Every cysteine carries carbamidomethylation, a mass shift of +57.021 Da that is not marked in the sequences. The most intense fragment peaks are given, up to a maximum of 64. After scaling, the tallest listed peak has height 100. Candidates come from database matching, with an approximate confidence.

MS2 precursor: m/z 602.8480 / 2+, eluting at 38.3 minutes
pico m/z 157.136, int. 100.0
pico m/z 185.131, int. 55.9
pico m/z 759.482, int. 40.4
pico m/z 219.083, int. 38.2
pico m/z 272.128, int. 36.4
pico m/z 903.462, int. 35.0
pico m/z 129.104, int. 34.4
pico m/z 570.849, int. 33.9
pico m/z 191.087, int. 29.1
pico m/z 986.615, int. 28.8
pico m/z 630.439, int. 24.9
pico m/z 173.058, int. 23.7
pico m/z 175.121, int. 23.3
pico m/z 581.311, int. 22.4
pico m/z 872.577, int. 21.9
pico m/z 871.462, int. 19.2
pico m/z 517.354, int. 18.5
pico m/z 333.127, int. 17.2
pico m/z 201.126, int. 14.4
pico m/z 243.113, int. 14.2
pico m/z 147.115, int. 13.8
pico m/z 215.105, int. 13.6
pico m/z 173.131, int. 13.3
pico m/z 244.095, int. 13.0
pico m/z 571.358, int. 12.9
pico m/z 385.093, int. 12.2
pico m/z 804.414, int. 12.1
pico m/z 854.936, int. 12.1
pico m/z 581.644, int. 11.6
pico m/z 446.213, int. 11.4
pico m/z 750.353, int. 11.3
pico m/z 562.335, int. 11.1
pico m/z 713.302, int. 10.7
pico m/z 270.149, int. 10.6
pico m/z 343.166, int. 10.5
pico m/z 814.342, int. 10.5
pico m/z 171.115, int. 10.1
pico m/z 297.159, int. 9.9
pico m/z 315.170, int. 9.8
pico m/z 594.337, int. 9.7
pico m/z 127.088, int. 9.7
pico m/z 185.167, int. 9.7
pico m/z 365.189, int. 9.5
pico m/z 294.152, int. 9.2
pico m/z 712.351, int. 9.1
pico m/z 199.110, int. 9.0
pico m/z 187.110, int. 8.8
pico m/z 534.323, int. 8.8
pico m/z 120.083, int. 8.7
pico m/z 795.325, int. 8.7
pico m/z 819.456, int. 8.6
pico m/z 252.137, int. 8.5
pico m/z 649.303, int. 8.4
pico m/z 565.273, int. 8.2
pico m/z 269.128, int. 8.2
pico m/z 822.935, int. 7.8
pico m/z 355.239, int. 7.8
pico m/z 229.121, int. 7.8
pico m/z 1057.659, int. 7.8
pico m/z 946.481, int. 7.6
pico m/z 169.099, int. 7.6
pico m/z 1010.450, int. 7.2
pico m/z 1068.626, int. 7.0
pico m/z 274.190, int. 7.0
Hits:
- M[+15.9949]ANLEITLKR: 99%
Mods: oxidation on M1
Calculated mass: 1203.6645 Da
Matched intensity: 27%
Cleavages seen: 7 of 9
Measured neutral mass: 1203.681 Da
Identified fragments:
pico m/z 157.136, int. 100.0 ?
pico m/z 185.131, int. 55.9 ?
pico m/z 759.482, int. 40.4 y(6)
pico m/z 219.083, int. 38.2 b(2)
pico m/z 272.128, int. 36.4 ?
pico m/z 903.462, int. 35.0 ?
pico m/z 129.104, int. 34.4 ?
pico m/z 570.849, int. 33.9 prec-CH4SO 2+
pico m/z 191.087, int. 29.1 a(2)
pico m/z 986.615, int. 28.8 y(8)
pico m/z 630.439, int. 24.9 y(5)
pico m/z 173.058, int. 23.7 ?
pico m/z 175.121, int. 23.3 y(1)
pico m/z 581.311, int. 22.4 ?
pico m/z 872.577, int. 21.9 ?
pico m/z 871.462, int. 19.2 ?
pico m/z 517.354, int. 18.5 y(4)
pico m/z 333.127, int. 17.2 b(3)
pico m/z 201.126, int. 14.4 ?
pico m/z 243.113, int. 14.2 ?
pico m/z 147.115, int. 13.8 ?
pico m/z 215.105, int. 13.6 ?
pico m/z 173.131, int. 13.3 ?
pico m/z 244.095, int. 13.0 ?
pico m/z 571.358, int. 12.9 ?
pico m/z 385.093, int. 12.2 ?
pico m/z 804.414, int. 12.1 ?
pico m/z 854.936, int. 12.1 ?
pico m/z 581.644, int. 11.6 ?
pico m/z 446.213, int. 11.4 b(4)
pico m/z 750.353, int. 11.3 ?
pico m/z 562.335, int. 11.1 ?
pico m/z 713.302, int. 10.7 ?
pico m/z 270.149, int. 10.6 ?
pico m/z 343.166, int. 10.5 ?
pico m/z 814.342, int. 10.5 ?
pico m/z 171.115, int. 10.1 ?
pico m/z 297.159, int. 9.9 ?
pico m/z 315.170, int. 9.8 ?
pico m/z 594.337, int. 9.7 prec-NH3 2+
pico m/z 127.088, int. 9.7 ?
pico m/z 185.167, int. 9.7 ?
pico m/z 365.189, int. 9.5 ?
pico m/z 294.152, int. 9.2 ?
pico m/z 712.351, int. 9.1 ?
pico m/z 199.110, int. 9.0 ?
pico m/z 187.110, int. 8.8 ?
pico m/z 534.323, int. 8.8 ?
pico m/z 120.083, int. 8.7 ?
pico m/z 795.325, int. 8.7 ?
pico m/z 819.456, int. 8.6 ?
pico m/z 252.137, int. 8.5 ?
pico m/z 649.303, int. 8.4 ?
pico m/z 565.273, int. 8.2 ?
pico m/z 269.128, int. 8.2 b(3)-CH4SO
pico m/z 822.935, int. 7.8 ?
pico m/z 355.239, int. 7.8 ?
pico m/z 229.121, int. 7.8 ?
pico m/z 1057.659, int. 7.8 y(9)
pico m/z 946.481, int. 7.6 ?
pico m/z 169.099, int. 7.6 ?
pico m/z 1010.450, int. 7.2 ?
pico m/z 1068.626, int. 7.0 ?
pico m/z 274.190, int. 7.0 ?

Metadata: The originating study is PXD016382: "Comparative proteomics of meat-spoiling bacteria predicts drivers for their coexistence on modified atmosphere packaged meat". Experimental condition: material: bacterial cells; medium: meat simulation medium; time: exponential growth phase. Digestion protease: trypsin. Instrument = Q Exactive HF-X; fragmentation = HCD.